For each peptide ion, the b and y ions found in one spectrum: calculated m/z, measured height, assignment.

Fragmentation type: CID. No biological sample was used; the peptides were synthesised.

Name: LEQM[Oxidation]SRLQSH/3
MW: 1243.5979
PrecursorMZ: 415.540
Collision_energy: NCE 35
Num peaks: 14
156.077 100 y1
243.134 310 b2
320.680 10 y5^2+
364.196 100 y6^2+
371.193 30 b3
381.184 20 b6^2+
437.714 200 y7^2+
484.251 60 y4
501.755 999 b8^2+
518.228 20 b4
545.271 370 b9^2+
566.264 370 y9^2+
640.353 100 y5
727.385 150 y6

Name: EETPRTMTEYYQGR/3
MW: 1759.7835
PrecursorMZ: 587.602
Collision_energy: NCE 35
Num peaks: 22
232.140 125 y2
259.092 25 b2
262.135 100 y4^2+
343.666 350 y5^2+
360.199 425 y3
408.188 50 y6^2+
457.193 50 b4
458.712 150 y7^2+
523.262 999 y4
524.232 250 y8^2+
538.240 75 b9^2+
574.756 50 y9^2+
619.772 50 b10^2+
652.806 50 y10^2+
686.326 724 y5
701.333 350 y11^2+
751.856 200 y12^2+
765.332 25 b12^2+
815.368 200 y6
816.378 100 y13^2+
845.382 75 b7
916.416 150 y7

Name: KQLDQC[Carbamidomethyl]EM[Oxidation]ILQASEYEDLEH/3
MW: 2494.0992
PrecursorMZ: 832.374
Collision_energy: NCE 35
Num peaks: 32
398.203 40 y3
485.272 80 b4
513.230 160 y4
525.223 80 b8^2+
581.765 280 b9^2+
610.757 80 y10^2+
613.330 80 b5
638.307 320 b10^2+
642.273 240 y5
667.299 160 y11^2+
702.336 519 b11^2+
723.841 80 y12^2+
737.855 999 b12^2+
773.361 120 b6
781.371 320 b13^2+
797.359 120 y13^2+
805.336 719 y6
845.892 160 b14^2+
927.424 280 b15^2+
934.379 280 y7
991.945 400 b16^2+
1005.925 80 y16^2+
1021.411 639 y8
1049.439 240 b8
1092.448 440 y9
1106.001 80 b18^2+
1119.980 40 y18^2+
1162.523 160 b9
1170.522 200 b19^2+
1184.009 40 y19^2+
1220.507 240 y10
1275.607 160 b10

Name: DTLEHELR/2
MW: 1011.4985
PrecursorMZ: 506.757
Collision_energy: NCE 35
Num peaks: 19
175.119 170 y1
217.082 110 b2
277.656 200 y4^2+
288.203 509 y2
298.637 20 b5^2+
330.166 60 b3
342.177 100 y5^2+
363.159 30 b6^2+
398.719 789 y6^2+
417.246 340 y3
419.701 40 b7^2+
449.243 789 y7^2+
459.209 180 b4
554.305 999 y4
596.267 120 b5
683.347 739 y5
725.310 370 b6
796.431 300 y6
838.394 100 b7

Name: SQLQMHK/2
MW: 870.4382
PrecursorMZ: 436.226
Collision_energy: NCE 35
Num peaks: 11
147.113 122 y1
216.098 459 b2
284.172 92 y2
329.182 143 b3
392.710 51 y6^2+
415.212 184 y3
457.241 31 b4
543.271 296 y4
588.281 51 b5
656.355 999 y5
725.340 275 b6

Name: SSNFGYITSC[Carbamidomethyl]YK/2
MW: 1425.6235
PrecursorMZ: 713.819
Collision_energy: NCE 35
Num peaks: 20
289.114 50 b3
310.176 40 y2
436.183 170 b4
470.207 140 y3
493.204 50 b5
557.239 430 y4
569.766 40 y9^2+
626.787 210 y10^2+
656.267 150 b6
658.286 689 y5
769.352 170 b7
771.371 749 y6
870.399 130 b8
934.434 320 y7
957.431 40 b9
991.455 999 y8
1117.462 30 b10
1138.524 240 y9
1252.567 50 y10
1280.525 70 b11

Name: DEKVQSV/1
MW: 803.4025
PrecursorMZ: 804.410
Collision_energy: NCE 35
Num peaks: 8
333.177 30 y3
373.172 190 b3
432.245 40 y4
472.240 999 b4
560.340 230 y5
600.299 719 b5
687.331 589 b6
689.383 509 y6

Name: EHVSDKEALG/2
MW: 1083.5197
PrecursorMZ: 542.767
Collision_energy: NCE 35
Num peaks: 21
189.123 80 y2
260.160 20 y3
267.109 200 b2
284.622 20 b5^2+
348.669 180 b6^2+
366.177 260 b3
389.203 10 y4
409.716 20 y8^2+
413.190 50 b7^2+
448.709 90 b8^2+
453.209 90 b4
478.246 190 y9^2+
505.251 999 b9^2+
517.298 130 y5
568.236 50 b5
632.325 60 y6
696.331 20 b6
719.357 529 y7
818.425 460 y8
825.374 40 b7
896.411 100 b8

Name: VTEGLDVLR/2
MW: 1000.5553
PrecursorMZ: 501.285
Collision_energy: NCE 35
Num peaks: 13
175.119 180 y1
201.123 320 b2
288.203 260 y2
330.166 40 b3
387.271 260 y3
401.227 210 y7^2+
451.751 290 y8^2+
615.382 190 y5
672.404 589 y6
714.367 50 b7
801.446 999 y7
827.451 50 b8
902.494 100 y8

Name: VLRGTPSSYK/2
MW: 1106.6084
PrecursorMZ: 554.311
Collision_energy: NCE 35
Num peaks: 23
213.160 105 b2
264.169 18 b5^2+
310.176 350 y2
312.695 35 b6^2+
341.674 35 y6^2+
369.261 140 b3
370.185 35 y7^2+
397.208 210 y3
399.727 70 b8^2+
426.282 35 b4
448.235 88 y8^2+
481.259 210 b9^2+
484.240 123 y4
504.777 105 y9^2+
527.330 946 b5
581.293 333 y5
624.383 35 b6
682.341 53 y6
711.415 263 b7
739.362 210 y7
798.447 894 b8
895.463 53 y8
961.510 999 b9